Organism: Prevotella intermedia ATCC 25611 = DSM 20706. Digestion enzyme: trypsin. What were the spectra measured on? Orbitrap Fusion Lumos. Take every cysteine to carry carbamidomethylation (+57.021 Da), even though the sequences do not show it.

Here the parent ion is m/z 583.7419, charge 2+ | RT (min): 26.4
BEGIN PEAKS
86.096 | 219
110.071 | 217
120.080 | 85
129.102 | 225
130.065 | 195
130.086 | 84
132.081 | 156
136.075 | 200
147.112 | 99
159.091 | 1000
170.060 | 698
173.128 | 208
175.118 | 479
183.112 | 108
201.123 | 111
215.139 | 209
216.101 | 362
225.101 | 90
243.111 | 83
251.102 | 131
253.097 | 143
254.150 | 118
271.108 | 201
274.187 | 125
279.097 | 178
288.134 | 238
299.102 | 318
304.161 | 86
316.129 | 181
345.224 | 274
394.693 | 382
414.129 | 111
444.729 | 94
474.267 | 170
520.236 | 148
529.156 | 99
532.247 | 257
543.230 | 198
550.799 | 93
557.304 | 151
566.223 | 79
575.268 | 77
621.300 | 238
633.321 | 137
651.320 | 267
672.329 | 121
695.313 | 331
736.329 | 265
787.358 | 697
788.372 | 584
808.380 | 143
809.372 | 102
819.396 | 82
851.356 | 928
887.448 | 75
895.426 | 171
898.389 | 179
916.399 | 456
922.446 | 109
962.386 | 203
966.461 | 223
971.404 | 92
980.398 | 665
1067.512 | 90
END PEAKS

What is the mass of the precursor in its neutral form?
The expression (m/z − 1.00728) × 2 evaluates to 1165.469 Da.

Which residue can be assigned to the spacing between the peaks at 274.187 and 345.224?
Delta = 71.037; match: alanine (A) (residue mass 71.037).

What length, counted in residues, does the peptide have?
It has 9 residues.

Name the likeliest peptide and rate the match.
1) WEDDM(ox)EAVR	very high, 99%

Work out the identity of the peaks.
175.118 [y1], 274.187 [y2], 345.224 [y3], 474.267 [y4], 621.300 [y5], 736.329 [y6], 851.356 [y7], 980.398 [y8], 316.129 [b2], 557.304 [y5-CH4SO], 672.329 [y6-CH4SO], 787.358 [y7-CH4SO], 916.399 [y8-CH4SO], 962.386 [y8-H2O], 288.134 [a2], 159.091 [W immonium]
Probably mixed in: VTASIYGGENR (2+, m/z 583.79): 201.123 [b2], 532.247 [y5], 695.313 [y6], 895.426 [y8], 966.461 [y9], 1067.512 [y10]